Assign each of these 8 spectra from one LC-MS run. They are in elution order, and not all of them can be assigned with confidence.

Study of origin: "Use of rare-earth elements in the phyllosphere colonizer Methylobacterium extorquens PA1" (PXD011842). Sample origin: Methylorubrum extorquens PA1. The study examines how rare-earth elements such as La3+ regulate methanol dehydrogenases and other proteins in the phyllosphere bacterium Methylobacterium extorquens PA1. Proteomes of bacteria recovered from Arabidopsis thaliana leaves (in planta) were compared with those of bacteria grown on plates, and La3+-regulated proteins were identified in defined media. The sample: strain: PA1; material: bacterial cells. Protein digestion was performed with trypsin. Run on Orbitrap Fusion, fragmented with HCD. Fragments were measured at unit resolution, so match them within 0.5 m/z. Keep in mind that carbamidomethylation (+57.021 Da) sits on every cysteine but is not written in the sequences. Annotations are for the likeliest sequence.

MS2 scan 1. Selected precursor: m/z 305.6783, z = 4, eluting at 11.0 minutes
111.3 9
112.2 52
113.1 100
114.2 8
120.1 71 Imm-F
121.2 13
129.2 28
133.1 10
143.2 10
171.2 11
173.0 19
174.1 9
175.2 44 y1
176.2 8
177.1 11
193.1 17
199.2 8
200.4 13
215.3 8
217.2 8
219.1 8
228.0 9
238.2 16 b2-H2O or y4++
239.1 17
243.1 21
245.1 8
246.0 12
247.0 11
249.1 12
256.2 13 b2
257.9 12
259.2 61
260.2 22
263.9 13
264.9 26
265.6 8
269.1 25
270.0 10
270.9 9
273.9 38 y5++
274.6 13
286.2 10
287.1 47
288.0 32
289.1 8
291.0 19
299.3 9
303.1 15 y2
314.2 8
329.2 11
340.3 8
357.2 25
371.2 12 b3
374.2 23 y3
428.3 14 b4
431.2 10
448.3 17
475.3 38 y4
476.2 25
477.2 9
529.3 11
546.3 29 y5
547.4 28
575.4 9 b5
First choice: VRDGFVATAKR (confidence 99%)

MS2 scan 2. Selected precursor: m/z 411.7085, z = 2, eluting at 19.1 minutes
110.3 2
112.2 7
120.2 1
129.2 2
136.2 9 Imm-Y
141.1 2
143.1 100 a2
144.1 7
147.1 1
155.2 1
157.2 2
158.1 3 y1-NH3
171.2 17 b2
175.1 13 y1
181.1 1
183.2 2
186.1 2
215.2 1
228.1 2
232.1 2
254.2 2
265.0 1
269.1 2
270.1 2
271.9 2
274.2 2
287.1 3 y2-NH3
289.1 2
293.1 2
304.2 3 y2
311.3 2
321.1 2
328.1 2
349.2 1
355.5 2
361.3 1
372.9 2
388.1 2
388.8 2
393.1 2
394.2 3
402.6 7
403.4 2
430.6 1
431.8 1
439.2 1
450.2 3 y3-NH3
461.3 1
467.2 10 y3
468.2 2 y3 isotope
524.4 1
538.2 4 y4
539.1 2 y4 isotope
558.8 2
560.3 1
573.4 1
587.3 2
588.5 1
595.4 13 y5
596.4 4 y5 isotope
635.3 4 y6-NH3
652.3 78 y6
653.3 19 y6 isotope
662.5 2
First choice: GLGGAYER (confidence 99%)

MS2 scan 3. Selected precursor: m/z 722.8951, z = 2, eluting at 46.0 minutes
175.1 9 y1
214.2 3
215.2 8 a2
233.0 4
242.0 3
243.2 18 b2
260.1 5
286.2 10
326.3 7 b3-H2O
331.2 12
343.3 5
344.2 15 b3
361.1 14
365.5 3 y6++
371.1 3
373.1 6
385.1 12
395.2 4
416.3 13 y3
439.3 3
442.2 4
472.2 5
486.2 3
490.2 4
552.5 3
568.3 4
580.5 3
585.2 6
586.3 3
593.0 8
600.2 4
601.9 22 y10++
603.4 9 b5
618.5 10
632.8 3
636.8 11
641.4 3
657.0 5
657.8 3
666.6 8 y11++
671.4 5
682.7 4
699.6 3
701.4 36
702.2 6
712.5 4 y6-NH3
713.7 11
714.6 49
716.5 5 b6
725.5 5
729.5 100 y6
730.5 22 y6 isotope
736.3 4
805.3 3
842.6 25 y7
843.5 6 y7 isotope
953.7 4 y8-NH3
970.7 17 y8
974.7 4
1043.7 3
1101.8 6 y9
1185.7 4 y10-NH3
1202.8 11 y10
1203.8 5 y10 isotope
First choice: IETMQIPTDKIR (confidence 99%)
Source protein: Polyribonucleotide nucleotidyltransferase (pnp, A9W8P8)
Location: 556-567

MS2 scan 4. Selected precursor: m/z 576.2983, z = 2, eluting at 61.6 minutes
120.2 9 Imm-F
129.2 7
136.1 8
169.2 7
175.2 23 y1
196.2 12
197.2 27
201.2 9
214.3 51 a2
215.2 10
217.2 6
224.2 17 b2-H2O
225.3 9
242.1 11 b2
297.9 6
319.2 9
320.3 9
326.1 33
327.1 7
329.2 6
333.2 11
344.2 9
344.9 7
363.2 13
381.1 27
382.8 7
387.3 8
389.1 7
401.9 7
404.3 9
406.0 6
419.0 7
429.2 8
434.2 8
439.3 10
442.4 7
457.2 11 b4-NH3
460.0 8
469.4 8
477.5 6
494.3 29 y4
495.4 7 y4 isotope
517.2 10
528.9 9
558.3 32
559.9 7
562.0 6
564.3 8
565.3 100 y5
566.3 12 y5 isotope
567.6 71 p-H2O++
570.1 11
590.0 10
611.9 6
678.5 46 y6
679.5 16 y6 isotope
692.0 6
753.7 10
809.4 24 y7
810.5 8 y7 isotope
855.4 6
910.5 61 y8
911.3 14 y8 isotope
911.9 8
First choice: QLTMIAGFDR (confidence 99%)
Source protein: Aspartate--tRNA(Asp/Asn) ligase (aspS, B7KN33)
Location: 203-212

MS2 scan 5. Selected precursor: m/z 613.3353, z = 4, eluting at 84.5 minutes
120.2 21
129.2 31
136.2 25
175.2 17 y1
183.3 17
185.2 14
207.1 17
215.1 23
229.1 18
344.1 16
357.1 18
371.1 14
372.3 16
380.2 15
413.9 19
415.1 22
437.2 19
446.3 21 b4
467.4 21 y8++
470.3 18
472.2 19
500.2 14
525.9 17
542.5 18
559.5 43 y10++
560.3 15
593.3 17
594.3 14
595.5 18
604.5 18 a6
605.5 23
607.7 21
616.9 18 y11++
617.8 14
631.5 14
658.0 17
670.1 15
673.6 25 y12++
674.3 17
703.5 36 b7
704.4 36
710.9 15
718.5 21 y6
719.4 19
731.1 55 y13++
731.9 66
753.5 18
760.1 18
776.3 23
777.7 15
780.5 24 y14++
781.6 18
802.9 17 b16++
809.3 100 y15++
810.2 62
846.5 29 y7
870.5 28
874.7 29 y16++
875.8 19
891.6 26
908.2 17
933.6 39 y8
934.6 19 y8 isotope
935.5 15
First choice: FKAVVSAMGVDLDAISKGELLMR (confidence 99%)

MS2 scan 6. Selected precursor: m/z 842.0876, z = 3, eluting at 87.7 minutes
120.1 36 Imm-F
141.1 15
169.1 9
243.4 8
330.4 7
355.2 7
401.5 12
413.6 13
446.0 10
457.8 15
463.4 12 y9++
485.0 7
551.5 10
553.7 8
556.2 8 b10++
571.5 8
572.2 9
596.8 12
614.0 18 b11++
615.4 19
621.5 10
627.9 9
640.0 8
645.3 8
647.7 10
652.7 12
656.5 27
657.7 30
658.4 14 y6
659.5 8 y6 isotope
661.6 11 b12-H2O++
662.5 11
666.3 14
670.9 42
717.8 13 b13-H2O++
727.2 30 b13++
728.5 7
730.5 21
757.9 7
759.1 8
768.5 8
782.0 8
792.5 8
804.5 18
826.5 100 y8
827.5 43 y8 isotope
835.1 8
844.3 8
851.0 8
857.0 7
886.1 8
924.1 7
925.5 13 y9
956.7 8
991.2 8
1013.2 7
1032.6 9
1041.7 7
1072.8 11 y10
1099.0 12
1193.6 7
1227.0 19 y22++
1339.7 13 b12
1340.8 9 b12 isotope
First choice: AGFFSTRNDDDILFVPAPDTIGR (confidence 90%)

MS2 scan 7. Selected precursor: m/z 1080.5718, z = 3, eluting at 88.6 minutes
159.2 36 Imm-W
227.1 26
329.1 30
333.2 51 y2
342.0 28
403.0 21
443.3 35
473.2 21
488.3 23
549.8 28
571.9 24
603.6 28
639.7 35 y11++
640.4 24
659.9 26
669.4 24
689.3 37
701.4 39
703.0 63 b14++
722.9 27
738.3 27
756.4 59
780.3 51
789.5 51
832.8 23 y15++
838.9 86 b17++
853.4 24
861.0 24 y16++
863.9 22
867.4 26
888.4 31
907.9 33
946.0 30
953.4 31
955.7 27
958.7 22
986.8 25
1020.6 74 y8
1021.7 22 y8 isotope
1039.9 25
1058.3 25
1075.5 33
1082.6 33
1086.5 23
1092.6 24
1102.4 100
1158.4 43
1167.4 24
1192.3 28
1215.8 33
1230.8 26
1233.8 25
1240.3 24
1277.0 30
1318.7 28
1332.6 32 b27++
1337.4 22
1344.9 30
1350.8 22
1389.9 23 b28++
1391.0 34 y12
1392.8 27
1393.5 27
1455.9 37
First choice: KAIDAAGHPALLFVDGVSSIGSLPFKADEWK (confidence 55%); else AALRGSLSPLAVRVVDAAACGVCWLASWVSP (confidence 15%)

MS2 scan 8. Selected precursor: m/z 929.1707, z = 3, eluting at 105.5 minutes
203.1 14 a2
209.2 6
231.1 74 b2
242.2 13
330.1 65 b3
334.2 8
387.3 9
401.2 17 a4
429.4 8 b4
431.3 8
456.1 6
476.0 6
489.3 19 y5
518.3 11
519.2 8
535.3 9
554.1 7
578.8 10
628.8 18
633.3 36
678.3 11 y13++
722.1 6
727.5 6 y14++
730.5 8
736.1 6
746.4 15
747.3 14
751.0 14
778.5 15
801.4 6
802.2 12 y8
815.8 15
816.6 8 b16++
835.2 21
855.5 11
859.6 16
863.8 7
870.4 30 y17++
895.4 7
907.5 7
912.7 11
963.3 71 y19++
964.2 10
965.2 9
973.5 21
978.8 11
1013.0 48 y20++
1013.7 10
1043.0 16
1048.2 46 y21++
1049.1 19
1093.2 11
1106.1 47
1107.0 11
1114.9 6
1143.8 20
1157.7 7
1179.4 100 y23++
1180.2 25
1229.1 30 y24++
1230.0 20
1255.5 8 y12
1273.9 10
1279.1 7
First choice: VMVVFDAVADALTVVTPVRPTDGVSAR (confidence 90%)
Source protein: Anthranilate synthase component 1 (trpE, A0AAX3WET3)
Location: 162-188